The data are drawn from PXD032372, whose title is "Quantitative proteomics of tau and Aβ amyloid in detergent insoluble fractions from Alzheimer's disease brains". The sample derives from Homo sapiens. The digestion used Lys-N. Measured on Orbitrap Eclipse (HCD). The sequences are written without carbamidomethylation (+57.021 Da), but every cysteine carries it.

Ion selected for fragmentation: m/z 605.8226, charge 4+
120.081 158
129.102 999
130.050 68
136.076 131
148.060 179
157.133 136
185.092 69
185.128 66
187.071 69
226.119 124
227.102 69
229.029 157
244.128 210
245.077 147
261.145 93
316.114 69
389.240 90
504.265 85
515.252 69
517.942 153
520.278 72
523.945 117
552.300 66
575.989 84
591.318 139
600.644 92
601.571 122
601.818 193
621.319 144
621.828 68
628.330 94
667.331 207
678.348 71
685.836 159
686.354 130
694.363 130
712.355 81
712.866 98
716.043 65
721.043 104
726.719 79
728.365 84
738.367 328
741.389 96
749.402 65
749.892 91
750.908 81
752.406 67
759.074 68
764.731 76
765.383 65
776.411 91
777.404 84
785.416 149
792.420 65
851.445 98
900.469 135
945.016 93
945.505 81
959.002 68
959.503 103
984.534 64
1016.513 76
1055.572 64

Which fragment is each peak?
130.050 -> y1-H2O, 136.076 -> immonium Y, 148.060 -> y1, 157.133 -> internal AL-CO, 185.128 -> internal AL, 187.071 -> internal DA, 226.119 -> b2-H2O, 227.102 -> b2-NH3, 244.128 -> b2, 261.145 -> y2, 316.114 -> internal DAE, 389.240 -> y3, 504.265 -> y4, 515.252 -> b5, 520.278 -> internal YDKL, 523.945 -> b14³⁺, 601.571 -> precursor-NH3⁴⁺, 601.818 -> precursor-NH3⁴⁺ isotope, 621.319 -> b11²⁺, 628.330 -> b6, 667.331 -> y5, 685.836 -> b12²⁺, 738.367 -> y6, 741.389 -> b13-NH3²⁺, 749.892 -> b13²⁺, 764.731 -> y20³⁺, 776.411 -> b14-H2O²⁺, 785.416 -> b14²⁺, 851.445 -> y7, 945.016 -> y16-NH3²⁺, 959.002 -> b17²⁺, 959.503 -> b17²⁺ isotope, 1016.513 -> b18²⁺

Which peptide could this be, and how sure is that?
KDAEALSQRLEEKALAYDKLE
Match confidence: 0.99
Lower-ranked matches: none in contention

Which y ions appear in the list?
y1, y2, y3, y4, y5, y6, y7 and y20.

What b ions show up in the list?
b2, b5, b6, b11, b12, b13, b14, b17 and b18.